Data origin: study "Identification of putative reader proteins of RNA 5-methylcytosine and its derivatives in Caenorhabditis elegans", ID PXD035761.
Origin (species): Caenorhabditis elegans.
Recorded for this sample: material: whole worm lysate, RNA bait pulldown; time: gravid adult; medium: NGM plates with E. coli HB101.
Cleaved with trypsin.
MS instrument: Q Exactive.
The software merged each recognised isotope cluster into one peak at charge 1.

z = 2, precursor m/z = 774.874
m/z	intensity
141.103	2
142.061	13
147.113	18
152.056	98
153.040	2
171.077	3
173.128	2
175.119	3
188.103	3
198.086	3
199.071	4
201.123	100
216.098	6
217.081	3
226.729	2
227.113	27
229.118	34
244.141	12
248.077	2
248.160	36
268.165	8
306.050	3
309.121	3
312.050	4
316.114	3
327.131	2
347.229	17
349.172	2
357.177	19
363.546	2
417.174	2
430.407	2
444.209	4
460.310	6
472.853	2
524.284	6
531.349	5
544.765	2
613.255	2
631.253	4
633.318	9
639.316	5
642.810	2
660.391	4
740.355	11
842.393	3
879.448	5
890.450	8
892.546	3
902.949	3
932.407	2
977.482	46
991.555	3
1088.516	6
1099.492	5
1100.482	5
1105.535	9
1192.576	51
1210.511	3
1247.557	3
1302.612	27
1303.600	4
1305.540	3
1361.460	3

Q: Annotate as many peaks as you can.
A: a2 (201.123), y11 (1192.576), y9 (977.482), y2 (248.160), b2 (229.118), y12-H2O (1302.612), b3 (357.177), y1 (147.113), y3 (347.229), y10 (1105.535), y8 (890.450), internal QS (216.098), y10-NH3 (1088.516), y4 (460.310), y5 (531.349), y12-NH3 (1303.600), b4 (444.209), y6 (660.391), internal QS-H2O (198.086), internal QS-CO (188.103), internal DEA (316.114)

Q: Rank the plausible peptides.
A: DIQSQSDDEALVTK [99%]

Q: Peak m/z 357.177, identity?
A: The peak at m/z 357.177 is assigned to b3, which represents the first 3 residues (DIQ), charge 1+.

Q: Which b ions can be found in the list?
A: b2, b3 and b4.

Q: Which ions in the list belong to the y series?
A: y1, y2, y3, y4, y5, y6, y8, y9, y10 and y11.

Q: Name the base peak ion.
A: The peak at m/z 201.123 is a2: the first 2 residues (DI), charge 1+, minus CO.